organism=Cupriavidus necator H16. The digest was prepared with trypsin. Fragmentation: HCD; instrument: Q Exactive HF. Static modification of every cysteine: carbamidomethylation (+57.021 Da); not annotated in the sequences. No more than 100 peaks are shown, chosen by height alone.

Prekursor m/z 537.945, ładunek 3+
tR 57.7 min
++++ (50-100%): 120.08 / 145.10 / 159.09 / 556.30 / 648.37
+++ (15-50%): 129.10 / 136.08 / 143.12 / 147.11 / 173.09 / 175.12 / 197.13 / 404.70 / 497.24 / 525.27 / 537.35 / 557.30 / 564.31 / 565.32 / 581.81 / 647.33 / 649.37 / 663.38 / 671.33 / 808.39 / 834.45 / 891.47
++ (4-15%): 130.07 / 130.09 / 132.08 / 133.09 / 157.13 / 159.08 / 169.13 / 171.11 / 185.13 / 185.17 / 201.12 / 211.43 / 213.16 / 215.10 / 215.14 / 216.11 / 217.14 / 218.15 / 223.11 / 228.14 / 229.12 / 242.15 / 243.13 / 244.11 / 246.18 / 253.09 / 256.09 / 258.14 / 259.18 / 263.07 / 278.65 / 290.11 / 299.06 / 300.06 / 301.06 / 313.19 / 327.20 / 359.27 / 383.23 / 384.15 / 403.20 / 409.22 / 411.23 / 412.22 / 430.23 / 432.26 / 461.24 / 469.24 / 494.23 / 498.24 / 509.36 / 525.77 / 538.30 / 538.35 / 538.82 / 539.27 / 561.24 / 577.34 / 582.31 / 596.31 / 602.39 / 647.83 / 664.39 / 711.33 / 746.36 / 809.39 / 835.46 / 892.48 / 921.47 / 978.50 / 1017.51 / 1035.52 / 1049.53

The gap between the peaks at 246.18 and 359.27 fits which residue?
The interval measures 113.09 and matches leucine or isoleucine (L/I), residue mass 113.08.

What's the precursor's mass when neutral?
1610.813 Da, found by subtracting 1.00728 from the m/z and multiplying the difference by 3.

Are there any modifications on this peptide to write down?
Yes, it has dioxidation on W12.

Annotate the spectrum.
120.08 Imm-F | 129.10 y1-H2O | 130.09 y1-NH3 | 145.10 a2 | 147.11 y1 | 159.09 Imm-W | 173.09 b2 | 228.14 int(AVG) | 246.18 y2 | 258.14 int(VGT) | 359.27 y3 | 403.20 int(AW(+31.99)L) | 409.22 y6-NH3++ | 412.22 b5-H2O | 430.23 b5 | 577.34 y4 | 648.37 y5 | 649.37 y5 M+1 | 834.45 y6 | 835.46 y6 M+1 | 891.47 y7 | 892.48 y7 M+1 | 978.50 y8 | 1017.51 y9-H2O | 1035.52 y9

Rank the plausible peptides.
TAVGTFGSGWAW(+31.99)LVK
Assignment confidence: fairly high
Lower-ranked matches: none found

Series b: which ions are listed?
b2 and b5.

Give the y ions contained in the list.
y1, y2, y3, y4, y5, y6, y7, y8 and y9.

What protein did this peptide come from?
Superoxide dismutase (sodA, Q0KE13), residues 114 to 128.